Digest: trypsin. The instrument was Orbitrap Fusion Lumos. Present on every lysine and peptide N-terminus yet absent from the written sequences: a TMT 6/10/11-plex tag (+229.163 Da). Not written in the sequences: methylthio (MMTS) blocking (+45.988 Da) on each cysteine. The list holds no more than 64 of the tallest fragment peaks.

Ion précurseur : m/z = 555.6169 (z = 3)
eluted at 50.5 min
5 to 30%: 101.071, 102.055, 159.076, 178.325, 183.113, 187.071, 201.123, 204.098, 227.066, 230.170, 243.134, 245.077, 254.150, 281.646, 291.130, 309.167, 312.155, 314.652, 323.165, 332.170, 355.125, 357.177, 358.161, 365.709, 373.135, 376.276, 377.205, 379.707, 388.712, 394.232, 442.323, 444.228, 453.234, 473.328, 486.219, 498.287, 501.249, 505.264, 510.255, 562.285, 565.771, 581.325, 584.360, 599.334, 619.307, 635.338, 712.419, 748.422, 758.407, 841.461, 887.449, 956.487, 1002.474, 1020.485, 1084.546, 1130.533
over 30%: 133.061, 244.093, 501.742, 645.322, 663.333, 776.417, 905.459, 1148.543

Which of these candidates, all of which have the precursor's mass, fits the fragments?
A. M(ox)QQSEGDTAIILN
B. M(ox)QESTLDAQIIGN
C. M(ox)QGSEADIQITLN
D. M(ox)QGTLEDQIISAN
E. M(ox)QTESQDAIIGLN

It is D, M(ox)QGTLEDQIISAN.

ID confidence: 0.99
Assigned peaks:
ion	m/z
y1	133.06
y2	204.10
y3	291.13
b1	377.21
b2	505.26
b3	562.29
b4	663.33
b5	776.42
b6	905.46
b7	1020.49
b8	1148.54
y2-NH3	187.07
b3-CH4SO	498.29
b4-CH4SO	599.33
b4-H2O	645.32
b5-CH4SO	712.42
b5-H2O	758.41
b6-CH4SO	841.46
b6-H2O	887.45
b7-CH4SO	956.49
b7-H2O	1002.47
b8-CH4SO	1084.55
b8-H2O	1130.53
a4	635.34
a5	748.42
int(GT)	159.08
int(IS-H2O)	183.11
int(IS)	201.12
int(ED-H2O)	227.07
int(LE)	243.13
int(DQ)	244.09
int(ED)	245.08
int(EDQ-H2O)	355.13
int(DQI)	357.18
int(LED)	358.16
int(EDQ)	373.14
int(LEDQ)	486.22
immonium Q	101.07
immonium E	102.06
whole tag	230.17